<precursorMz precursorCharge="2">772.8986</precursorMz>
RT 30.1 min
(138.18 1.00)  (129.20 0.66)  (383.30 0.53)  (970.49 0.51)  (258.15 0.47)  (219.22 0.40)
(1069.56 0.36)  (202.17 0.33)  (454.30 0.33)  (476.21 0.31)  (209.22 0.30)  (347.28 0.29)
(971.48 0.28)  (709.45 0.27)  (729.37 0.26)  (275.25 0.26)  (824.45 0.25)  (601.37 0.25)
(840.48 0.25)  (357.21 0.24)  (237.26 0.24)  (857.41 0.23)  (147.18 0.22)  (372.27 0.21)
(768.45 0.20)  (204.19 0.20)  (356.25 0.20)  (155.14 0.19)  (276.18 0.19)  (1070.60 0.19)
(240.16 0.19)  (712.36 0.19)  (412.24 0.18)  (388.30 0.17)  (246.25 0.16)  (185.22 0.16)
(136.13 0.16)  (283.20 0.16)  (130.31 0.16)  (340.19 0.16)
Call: AM(+15.99)QEVLQQFAHVK, probability 99%
PTMs: oxidation on M2
Molecular formula: C68H109N19O20S
Mass error: +0.6 ppm
Intensity explained: 48%
Cleavages seen: 11 of 12
Source protein: 2-oxoglutarate dehydrogenase E1 component (sucA, P0AFG5)
Organism: Escherichia coli
Observed mass: 1543.783 Da
Assignments:
  129.20 y1-H2O
  147.18 y1
  219.22 b2
  246.25 y2
  347.28 b3
  383.30 y3
  454.30 y4
  476.21 b4
  601.37 y5
  712.36 y6-NH3
  729.37 y6
  840.48 y7-NH3
  857.41 y7
  970.49 y8
  971.48 y8+i
  1069.56 y9
  1070.60 y9+i

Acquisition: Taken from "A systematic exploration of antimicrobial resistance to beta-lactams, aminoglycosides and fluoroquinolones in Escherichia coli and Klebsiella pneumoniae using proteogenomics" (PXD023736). organism=Escherichia coli. Overnight Mueller-Hinton II broth cultures pelleted; lysis in deoxycholate buffer with heat and sonication, reduction, alkylation, acetone precipitation, trypsin digestion; nano-LC C18 90-min gradient, Orbitrap Fusion Lumos DDA, HCD with ion trap MS/MS. Protease for the digest: trypsin. Recorded with HCD fragmentation (instrument: Orbitrap Fusion Lumos). Fragment masses are of low resolution, good to about 0.5 m/z.